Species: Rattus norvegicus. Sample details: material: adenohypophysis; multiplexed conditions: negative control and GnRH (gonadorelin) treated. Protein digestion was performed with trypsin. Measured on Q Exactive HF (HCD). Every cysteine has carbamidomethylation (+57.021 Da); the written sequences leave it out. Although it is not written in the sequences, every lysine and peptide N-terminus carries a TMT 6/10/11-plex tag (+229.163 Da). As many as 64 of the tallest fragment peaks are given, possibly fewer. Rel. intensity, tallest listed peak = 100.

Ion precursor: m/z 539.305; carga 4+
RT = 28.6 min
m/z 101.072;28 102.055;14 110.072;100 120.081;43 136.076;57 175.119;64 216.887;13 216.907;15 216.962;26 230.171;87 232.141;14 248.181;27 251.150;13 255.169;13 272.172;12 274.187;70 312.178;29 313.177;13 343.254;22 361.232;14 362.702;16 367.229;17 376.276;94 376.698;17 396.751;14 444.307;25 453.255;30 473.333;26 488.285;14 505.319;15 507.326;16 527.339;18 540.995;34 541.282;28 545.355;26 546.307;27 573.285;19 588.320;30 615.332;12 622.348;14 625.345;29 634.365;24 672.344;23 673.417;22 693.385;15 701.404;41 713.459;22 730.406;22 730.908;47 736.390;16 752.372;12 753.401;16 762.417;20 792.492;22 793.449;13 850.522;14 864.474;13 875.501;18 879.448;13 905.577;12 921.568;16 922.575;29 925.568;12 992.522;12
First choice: LTTQNQNLHIQEEK - 99%
Modified residues: only the fixed ones | Molecular formula: C87[13C]8H158N24[15N]2O30 | Theoretical neutral mass: 2153.1846 Da | Cleavages seen: 9 of 13 | Stretches of unproven order: N5-H9
Matched peaks:
- Imm-Q, 101.072
- Imm-E, 102.055
- Imm-H, 110.072
- cleaved tag, 230.171
- b1, 343.254
- y1, 376.276
- b2, 444.307
- y2-NH3, 488.285
- y2, 505.319
- b3-H2O, 527.339
- b3, 545.355
- y3, 634.365
- b4, 673.417
- y4, 762.417
- y5, 875.501
Likely interfering peptide: VSDGIYQHVDVR (3+), giving y1 175.119, y2 274.187, b4 588.320, y5 625.345, b5 701.404, y6 753.401, b7 992.522